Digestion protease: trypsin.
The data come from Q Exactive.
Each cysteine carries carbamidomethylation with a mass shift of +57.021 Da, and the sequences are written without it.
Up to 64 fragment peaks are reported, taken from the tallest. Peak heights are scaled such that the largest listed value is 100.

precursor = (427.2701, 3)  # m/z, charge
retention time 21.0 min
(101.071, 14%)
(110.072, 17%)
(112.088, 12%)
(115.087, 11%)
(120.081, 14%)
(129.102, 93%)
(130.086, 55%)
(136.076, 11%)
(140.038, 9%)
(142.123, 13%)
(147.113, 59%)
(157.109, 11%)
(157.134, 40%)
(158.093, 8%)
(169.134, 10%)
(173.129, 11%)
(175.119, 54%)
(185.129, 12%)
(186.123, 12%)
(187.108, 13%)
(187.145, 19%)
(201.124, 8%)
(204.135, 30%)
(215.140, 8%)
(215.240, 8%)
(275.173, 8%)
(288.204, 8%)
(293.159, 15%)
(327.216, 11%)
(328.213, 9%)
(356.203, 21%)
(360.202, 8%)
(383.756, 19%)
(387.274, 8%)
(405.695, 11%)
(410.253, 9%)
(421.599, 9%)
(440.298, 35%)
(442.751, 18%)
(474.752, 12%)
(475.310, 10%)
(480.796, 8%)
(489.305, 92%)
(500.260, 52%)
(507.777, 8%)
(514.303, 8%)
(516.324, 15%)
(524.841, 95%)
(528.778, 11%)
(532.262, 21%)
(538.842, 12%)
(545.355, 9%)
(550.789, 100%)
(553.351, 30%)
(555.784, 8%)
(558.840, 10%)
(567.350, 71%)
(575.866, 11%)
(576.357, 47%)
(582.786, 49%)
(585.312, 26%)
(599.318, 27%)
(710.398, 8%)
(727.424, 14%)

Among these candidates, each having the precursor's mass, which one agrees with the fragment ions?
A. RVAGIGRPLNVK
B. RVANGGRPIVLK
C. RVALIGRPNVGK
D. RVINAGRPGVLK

RVALIGRPNVGK, candidate C.

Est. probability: 0.99
Assigned peaks:
147.113,y1
204.135,y2
514.303,y5
727.424,y7
327.216,b3
440.298,b4
383.756,b7(2+)
489.305,b9(2+)
538.842,b10(2+)
567.350,b11(2+)
129.102,y1-H2O
130.086,y1-NH3
186.123,y2-H2O
187.108,y2-NH3
710.398,y7-NH3
480.796,b9-NH3(2+)
558.840,b11-NH3(2+)
421.599,prec-NH3(3+)
112.088,R-NH3 immonium